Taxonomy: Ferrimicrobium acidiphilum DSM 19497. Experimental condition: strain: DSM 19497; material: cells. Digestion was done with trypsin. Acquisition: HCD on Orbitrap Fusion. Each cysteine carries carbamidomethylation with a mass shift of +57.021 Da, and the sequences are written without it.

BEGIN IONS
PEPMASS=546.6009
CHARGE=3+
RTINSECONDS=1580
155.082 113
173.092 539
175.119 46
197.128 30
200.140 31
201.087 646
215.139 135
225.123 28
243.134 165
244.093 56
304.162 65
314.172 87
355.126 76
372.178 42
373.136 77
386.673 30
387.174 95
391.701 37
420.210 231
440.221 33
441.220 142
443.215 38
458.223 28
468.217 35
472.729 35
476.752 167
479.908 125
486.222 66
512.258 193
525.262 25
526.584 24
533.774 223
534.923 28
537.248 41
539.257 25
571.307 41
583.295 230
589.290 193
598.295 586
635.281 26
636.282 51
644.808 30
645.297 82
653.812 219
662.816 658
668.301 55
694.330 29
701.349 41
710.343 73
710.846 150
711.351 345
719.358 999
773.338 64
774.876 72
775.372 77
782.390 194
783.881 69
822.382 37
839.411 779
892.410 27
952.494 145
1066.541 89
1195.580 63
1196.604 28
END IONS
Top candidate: AQ(+0.98)LEENLGAQAAHER (99%)
Calculated monoisotopic mass: 1636.7805 Da; Precursor error: +0.2 ppm; Bonds covered: 14 of 14; Protein's organism: Ferrimicrobium acidiphilum; Stretches of unproven order: none
Annotation: y1 at 175.119; y2 at 304.162; y3 at 441.220; y4 at 512.258; y5 at 583.295; y6 at 711.351; y7 at 782.390; y7^2+ at 391.701; y8 at 839.411; y8^2+ at 420.210; y9 at 952.494; y9^2+ at 476.752; y10 at 1066.541; y10^2+ at 533.774; y11 at 1195.580; y11^2+ at 598.295; y12^2+ at 662.816; y13^2+ at 719.358; y13^3+ at 479.908; y14^2+ at 783.881; b2 at 201.087; b3 at 314.172; b4 at 443.215; y6-17 at 694.330; y8-17 at 822.382; y10-17^2+ at 525.262; y11-18^2+ at 589.290; y12-18^2+ at 653.812; y13-17^2+ at 710.846; y14-18^2+ at 774.876; y14-17^2+ at 775.372; a2 at 173.092; internal Q(+0.98)L-28 at 215.139; internal Q(+0.98)L at 243.134; internal EN at 244.093; internal EEN-18 at 355.126; internal Q(+0.98)LE at 372.178; internal EEN at 373.136; internal LEEN at 486.222